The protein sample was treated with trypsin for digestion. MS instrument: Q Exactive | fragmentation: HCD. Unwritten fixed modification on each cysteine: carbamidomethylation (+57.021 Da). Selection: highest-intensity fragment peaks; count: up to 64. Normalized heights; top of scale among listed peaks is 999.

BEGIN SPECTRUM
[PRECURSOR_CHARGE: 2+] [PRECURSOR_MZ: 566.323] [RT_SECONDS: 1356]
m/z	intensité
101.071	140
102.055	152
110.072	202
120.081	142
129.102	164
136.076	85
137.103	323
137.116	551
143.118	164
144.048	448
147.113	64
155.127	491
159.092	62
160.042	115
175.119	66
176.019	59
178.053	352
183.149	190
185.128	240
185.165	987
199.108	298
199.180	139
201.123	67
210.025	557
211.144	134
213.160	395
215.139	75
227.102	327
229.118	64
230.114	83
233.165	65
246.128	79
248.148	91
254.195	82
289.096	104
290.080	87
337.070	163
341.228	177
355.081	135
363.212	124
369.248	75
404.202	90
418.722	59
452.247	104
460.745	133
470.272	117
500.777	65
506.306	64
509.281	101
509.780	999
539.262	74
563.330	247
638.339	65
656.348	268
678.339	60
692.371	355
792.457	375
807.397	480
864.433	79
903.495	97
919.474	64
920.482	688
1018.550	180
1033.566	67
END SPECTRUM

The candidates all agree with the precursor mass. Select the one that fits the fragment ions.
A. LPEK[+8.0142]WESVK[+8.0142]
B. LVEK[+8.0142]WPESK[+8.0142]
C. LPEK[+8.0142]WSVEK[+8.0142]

Choice A, LPEK[+8.0142]WESVK[+8.0142].

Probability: 0.99
Peak annotations: E immonium 102.055 | y1-H2O 137.116 | y1 155.127 | W immonium 159.092 | a2 183.149 | b2 211.144 | y2 254.195 | y3 341.228 | int. PEK[+8.0142] 363.212 | y7-H2O++ 452.247 | y4 470.272 | y8-H2O++ 500.777 | y8++ 509.780 | y5-H2O 638.339 | y5 656.348 | y6 792.457 | y7-H2O 903.495 | y8 1018.550